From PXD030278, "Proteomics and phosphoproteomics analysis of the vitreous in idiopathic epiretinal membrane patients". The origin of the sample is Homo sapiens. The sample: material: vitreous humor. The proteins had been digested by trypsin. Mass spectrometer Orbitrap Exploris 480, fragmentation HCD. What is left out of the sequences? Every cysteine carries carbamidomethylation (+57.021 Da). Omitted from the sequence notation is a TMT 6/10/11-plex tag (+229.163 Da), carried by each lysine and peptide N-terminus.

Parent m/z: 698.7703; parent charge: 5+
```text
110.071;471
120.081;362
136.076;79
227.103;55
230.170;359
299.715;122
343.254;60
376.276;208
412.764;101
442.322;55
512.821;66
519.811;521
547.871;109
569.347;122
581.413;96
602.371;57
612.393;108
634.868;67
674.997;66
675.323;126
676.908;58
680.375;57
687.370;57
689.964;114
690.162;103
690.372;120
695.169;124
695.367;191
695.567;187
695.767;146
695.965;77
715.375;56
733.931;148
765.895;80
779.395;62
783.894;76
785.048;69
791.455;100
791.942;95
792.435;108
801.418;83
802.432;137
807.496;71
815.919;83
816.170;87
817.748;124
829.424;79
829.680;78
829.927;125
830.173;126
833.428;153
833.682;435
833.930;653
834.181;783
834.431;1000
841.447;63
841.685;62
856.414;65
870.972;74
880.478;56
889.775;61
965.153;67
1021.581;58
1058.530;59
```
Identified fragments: y1 at 376.276, y5^2 at 547.871, y6^2 at 612.393, y7^2 at 676.908, y8^2 at 733.931, y15^3 at 785.048, y17^3 at 856.414, b1 at 343.254, b2 at 442.322, b3^2 at 299.715, b5^2 at 412.764, b7^2 at 519.811, b8^2 at 569.347, b9^2 at 634.868, b15^3 at 675.323, b5-NH3 at 807.496, b7-NH3 at 1021.581, prec-H2O^5 at 695.169, prec-NH3^5 at 695.367, Imm-H at 110.071, Imm-F at 120.081, whole tag at 230.170, prec-NH3^5+i at 695.567, prec-NH3^5+2i at 695.767, prec-NH3^5+3i at 695.965
Assignment: LVRPEVDVMCTAFHDNEETFLKK plus an aluminium ion in place of three protons (+23.958 Da), site not determined (prob. 0.90)
From protein: Albumin (ALB, P02768)
Protein's organism: Homo sapiens
Neutral mass: 3488.815 Da